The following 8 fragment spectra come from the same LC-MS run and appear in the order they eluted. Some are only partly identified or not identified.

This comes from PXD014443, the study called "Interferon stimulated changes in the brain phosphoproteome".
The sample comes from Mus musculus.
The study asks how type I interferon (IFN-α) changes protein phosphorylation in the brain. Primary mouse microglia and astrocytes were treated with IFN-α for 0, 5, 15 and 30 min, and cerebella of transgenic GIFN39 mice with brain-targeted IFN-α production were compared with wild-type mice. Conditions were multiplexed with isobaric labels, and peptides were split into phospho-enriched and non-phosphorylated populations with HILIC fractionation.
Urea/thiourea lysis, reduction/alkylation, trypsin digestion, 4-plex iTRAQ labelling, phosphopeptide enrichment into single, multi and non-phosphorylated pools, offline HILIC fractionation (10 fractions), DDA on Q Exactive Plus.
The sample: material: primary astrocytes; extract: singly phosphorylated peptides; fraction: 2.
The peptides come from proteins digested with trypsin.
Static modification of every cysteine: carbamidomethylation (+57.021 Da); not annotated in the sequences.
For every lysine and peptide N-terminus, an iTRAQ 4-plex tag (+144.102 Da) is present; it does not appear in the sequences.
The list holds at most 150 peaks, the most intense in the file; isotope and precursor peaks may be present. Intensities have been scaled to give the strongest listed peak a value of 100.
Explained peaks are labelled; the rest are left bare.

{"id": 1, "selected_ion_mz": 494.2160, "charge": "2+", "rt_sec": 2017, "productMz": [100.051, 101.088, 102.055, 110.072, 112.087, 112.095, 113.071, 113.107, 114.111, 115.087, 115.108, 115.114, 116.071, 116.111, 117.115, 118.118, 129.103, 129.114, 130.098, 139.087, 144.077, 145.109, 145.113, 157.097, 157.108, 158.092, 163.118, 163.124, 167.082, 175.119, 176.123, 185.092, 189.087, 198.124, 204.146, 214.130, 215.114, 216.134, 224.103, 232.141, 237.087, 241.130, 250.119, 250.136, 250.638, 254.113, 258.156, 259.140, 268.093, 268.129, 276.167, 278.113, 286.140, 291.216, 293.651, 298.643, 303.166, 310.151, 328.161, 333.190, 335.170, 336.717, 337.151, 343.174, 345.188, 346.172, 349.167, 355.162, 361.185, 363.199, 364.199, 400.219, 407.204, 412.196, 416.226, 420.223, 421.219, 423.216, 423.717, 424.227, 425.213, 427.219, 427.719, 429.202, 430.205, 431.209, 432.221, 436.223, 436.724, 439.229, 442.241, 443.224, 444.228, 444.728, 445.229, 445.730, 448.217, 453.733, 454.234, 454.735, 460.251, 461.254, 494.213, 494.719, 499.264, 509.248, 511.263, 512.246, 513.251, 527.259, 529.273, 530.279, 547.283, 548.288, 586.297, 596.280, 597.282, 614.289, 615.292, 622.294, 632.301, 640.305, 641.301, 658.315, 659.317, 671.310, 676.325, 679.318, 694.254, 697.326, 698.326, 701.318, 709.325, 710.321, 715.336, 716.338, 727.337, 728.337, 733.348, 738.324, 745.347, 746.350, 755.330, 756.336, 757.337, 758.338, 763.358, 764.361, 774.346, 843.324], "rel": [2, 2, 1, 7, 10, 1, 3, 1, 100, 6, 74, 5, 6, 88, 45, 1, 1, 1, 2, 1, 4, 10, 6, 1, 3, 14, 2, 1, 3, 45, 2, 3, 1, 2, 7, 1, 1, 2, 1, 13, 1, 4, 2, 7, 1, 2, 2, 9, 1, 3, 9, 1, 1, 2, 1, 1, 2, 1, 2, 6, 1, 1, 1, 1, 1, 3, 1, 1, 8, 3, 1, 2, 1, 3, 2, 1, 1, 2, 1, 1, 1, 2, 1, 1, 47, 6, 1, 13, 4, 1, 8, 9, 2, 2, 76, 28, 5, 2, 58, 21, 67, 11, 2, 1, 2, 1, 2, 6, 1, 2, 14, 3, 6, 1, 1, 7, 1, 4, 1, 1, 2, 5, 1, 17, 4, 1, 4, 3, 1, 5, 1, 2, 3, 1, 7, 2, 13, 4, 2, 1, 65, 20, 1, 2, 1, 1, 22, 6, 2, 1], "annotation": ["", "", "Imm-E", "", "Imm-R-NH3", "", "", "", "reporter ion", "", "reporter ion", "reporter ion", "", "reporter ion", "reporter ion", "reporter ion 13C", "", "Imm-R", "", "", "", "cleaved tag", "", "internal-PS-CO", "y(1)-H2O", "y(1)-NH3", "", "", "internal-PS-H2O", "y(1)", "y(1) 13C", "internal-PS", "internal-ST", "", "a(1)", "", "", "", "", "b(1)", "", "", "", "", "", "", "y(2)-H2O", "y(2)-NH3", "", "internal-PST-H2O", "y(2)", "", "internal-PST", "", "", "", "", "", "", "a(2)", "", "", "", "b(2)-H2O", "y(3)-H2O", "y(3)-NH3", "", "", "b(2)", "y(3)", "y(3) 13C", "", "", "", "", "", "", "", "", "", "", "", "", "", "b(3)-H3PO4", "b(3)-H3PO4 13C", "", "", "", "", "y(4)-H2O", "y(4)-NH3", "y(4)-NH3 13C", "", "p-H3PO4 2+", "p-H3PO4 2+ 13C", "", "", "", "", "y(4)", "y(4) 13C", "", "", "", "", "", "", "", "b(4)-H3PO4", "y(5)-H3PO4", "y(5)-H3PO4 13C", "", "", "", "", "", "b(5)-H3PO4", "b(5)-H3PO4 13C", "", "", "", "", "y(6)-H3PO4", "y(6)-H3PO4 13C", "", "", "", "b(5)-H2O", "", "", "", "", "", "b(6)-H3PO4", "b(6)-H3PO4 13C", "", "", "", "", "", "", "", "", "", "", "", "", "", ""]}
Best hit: SES(+79.97)PSTR (confidence 0.95)

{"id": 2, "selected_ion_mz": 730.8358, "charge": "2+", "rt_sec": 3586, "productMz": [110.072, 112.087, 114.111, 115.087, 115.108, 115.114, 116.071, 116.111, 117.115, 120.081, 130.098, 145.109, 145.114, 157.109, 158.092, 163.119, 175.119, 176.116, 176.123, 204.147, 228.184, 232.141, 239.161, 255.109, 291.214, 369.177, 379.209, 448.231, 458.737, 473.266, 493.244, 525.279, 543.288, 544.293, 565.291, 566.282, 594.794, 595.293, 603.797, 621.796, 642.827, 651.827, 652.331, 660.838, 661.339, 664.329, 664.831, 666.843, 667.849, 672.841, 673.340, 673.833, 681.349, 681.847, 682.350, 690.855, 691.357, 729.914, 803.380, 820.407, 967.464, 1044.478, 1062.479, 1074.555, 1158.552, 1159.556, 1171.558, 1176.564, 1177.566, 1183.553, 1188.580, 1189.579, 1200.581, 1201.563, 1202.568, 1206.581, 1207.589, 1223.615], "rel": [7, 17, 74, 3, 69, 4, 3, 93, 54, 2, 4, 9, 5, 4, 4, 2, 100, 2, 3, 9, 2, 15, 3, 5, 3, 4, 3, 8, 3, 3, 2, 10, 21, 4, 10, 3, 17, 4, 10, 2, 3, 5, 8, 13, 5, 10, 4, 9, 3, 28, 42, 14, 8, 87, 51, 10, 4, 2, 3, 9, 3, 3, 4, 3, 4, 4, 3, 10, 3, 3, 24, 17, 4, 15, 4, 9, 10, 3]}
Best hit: none found

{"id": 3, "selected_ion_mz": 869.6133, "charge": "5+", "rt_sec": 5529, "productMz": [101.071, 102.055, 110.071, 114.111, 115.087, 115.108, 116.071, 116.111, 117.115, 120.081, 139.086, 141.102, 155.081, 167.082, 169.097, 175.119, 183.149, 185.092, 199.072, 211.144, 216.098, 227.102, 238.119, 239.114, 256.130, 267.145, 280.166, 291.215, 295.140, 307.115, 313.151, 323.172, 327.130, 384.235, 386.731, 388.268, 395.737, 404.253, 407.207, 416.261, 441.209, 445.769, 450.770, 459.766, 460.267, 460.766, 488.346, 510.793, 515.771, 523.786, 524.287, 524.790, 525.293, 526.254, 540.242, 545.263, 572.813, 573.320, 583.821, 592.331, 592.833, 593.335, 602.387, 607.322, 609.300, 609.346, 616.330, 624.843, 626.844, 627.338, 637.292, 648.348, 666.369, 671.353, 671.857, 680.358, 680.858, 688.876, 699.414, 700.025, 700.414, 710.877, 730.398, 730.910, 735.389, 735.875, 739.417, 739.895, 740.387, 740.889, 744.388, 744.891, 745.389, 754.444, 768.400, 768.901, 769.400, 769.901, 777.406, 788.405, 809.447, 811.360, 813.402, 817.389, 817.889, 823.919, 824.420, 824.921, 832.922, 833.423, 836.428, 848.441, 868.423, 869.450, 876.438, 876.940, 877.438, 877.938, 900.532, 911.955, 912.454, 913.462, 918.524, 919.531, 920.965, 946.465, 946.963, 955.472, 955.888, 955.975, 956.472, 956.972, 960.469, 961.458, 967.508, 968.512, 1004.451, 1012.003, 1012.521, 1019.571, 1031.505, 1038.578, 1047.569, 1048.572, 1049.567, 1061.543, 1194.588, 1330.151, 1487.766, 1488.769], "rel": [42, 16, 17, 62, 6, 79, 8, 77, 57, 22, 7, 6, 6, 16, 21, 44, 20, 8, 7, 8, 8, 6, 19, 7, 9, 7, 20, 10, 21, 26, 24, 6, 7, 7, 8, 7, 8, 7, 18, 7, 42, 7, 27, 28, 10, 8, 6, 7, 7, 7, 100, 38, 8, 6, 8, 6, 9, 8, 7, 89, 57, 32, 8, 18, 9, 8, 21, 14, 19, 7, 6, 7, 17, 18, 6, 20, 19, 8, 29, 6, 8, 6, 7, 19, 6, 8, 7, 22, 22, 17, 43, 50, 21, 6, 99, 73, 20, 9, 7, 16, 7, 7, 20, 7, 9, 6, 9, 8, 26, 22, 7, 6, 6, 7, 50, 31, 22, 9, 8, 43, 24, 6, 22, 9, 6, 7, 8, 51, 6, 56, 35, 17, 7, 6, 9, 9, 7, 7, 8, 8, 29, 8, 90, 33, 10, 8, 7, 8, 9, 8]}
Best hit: unidentified

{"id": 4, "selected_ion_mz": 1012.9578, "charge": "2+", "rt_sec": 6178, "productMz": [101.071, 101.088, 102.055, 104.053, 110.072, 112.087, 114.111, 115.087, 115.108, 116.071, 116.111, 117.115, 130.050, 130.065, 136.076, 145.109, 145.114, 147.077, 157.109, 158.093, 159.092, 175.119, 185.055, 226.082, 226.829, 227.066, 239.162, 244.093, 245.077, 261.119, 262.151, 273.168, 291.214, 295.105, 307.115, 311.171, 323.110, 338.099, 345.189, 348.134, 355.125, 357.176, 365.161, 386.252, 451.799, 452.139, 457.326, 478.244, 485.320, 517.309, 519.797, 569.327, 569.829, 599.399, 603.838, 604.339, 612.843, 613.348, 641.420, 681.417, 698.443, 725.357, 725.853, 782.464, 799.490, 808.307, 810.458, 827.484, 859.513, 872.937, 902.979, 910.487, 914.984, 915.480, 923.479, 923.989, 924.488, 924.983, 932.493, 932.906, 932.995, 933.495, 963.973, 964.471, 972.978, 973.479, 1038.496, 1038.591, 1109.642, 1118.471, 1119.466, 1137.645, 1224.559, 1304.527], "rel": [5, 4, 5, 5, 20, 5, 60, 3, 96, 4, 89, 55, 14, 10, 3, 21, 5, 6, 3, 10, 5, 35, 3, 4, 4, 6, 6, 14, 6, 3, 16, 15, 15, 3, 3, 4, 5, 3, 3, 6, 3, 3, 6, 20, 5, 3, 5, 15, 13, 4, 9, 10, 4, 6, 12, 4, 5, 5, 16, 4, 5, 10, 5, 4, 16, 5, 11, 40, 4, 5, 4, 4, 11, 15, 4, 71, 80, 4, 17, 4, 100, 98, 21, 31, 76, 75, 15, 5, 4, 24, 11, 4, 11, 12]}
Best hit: not identified

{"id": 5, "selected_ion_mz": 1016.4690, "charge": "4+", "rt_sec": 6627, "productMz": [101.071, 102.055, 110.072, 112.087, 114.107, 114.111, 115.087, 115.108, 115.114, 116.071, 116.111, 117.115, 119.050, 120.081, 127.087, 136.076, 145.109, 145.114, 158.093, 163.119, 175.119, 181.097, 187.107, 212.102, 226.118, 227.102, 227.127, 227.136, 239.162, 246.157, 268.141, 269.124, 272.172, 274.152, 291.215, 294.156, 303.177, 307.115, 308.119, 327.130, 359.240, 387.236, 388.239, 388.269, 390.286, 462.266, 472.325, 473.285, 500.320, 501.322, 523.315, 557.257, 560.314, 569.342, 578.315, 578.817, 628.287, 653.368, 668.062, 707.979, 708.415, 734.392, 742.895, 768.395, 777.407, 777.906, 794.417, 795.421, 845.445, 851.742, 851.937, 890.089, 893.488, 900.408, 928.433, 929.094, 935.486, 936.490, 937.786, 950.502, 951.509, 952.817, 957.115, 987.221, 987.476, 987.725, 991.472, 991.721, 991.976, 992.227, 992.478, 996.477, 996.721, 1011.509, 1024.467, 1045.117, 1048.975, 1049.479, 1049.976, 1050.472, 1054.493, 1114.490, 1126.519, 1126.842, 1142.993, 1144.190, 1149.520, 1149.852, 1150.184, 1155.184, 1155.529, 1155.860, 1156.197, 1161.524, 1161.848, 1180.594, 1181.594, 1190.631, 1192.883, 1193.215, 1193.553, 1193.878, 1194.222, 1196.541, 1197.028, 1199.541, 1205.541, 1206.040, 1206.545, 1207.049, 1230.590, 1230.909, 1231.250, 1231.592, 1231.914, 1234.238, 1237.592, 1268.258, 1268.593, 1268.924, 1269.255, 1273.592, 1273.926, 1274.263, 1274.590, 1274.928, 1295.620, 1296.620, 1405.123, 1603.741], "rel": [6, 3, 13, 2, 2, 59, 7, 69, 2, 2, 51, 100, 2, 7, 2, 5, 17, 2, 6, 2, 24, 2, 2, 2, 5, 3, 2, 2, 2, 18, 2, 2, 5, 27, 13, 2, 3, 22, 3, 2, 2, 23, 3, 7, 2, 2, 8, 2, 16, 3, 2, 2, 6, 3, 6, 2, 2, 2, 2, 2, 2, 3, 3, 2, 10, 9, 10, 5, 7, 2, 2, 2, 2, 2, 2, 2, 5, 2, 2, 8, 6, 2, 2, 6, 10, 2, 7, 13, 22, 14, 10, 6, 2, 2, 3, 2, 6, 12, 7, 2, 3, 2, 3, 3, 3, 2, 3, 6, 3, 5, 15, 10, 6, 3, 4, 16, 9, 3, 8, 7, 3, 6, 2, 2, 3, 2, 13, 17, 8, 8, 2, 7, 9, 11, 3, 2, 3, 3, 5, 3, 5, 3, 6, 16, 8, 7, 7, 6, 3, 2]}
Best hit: none found

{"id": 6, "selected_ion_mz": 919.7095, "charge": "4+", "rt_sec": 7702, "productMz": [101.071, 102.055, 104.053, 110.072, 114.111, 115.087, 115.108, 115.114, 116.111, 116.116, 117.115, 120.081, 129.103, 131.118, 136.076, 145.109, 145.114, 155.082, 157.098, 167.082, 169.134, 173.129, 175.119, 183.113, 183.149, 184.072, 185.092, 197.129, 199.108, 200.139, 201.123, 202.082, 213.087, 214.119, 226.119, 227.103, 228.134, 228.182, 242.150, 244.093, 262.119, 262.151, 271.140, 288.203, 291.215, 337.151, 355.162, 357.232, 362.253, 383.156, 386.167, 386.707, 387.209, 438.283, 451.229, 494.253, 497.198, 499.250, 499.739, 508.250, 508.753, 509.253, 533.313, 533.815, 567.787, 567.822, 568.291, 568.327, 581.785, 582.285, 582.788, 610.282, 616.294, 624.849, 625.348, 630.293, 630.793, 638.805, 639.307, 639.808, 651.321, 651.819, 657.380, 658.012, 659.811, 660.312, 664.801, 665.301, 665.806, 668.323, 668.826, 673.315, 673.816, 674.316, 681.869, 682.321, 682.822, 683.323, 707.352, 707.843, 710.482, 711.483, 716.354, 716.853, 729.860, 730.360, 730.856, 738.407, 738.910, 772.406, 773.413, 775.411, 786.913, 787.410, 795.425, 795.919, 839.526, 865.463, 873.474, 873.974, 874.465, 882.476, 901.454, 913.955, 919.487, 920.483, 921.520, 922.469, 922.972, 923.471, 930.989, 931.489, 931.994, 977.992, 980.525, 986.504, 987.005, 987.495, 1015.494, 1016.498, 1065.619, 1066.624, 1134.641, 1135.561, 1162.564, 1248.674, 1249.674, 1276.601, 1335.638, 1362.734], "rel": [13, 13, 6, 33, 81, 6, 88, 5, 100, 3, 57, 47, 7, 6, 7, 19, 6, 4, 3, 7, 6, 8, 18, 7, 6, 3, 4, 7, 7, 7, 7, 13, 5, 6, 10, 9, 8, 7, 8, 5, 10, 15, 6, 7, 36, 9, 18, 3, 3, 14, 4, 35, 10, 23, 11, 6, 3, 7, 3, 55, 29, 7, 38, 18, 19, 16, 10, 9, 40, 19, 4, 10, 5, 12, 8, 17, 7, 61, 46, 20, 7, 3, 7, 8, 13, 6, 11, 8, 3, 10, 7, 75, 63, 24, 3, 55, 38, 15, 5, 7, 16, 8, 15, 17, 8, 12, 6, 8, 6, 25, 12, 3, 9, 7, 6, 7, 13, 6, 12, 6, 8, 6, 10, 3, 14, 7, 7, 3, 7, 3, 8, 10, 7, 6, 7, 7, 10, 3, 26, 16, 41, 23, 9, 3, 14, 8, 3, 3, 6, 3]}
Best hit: unassigned

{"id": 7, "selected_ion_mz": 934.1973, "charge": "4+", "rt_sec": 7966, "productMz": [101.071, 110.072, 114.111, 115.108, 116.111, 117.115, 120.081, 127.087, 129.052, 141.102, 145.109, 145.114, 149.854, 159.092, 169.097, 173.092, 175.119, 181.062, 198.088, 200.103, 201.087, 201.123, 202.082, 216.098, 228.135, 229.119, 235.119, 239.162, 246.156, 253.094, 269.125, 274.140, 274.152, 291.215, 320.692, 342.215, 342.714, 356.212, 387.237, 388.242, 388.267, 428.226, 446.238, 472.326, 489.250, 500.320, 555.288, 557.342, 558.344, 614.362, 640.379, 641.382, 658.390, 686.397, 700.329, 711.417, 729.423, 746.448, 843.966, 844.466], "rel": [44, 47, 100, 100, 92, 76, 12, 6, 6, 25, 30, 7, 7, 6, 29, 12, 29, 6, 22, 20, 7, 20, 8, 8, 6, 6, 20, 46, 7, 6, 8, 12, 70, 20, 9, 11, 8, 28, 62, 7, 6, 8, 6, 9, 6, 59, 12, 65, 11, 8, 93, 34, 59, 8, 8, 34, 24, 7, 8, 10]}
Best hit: not identified

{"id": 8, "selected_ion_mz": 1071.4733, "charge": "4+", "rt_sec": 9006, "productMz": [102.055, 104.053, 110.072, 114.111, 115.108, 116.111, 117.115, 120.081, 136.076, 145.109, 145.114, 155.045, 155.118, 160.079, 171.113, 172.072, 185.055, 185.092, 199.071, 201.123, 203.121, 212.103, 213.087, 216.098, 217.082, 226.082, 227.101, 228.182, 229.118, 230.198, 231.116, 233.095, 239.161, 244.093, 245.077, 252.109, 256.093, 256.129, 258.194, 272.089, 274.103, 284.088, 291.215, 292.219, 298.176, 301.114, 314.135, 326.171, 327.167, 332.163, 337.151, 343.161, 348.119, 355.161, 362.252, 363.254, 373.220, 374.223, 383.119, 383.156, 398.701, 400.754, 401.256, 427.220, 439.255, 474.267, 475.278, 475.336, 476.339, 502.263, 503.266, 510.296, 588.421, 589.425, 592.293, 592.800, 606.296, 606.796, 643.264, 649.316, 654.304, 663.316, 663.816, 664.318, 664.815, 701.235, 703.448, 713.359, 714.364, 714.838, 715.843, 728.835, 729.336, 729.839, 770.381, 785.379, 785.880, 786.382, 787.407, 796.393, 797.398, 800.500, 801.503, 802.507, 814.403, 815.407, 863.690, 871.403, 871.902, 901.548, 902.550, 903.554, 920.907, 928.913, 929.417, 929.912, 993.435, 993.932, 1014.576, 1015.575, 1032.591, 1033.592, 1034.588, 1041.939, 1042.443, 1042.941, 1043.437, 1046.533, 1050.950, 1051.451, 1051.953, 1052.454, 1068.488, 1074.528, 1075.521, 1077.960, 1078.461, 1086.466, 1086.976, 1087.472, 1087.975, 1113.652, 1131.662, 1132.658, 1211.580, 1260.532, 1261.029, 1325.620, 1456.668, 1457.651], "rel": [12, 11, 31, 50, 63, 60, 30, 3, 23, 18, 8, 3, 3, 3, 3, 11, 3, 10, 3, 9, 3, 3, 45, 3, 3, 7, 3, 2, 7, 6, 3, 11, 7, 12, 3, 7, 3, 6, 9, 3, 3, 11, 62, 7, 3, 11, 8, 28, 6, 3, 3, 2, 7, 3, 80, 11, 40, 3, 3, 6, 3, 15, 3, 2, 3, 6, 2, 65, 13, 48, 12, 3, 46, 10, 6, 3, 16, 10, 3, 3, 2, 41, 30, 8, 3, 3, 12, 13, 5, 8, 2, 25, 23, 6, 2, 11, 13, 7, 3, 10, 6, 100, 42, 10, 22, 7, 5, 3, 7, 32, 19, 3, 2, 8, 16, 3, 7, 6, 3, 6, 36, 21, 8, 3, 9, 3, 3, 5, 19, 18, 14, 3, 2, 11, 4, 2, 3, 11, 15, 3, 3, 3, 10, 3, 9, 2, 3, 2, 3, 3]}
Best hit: unidentified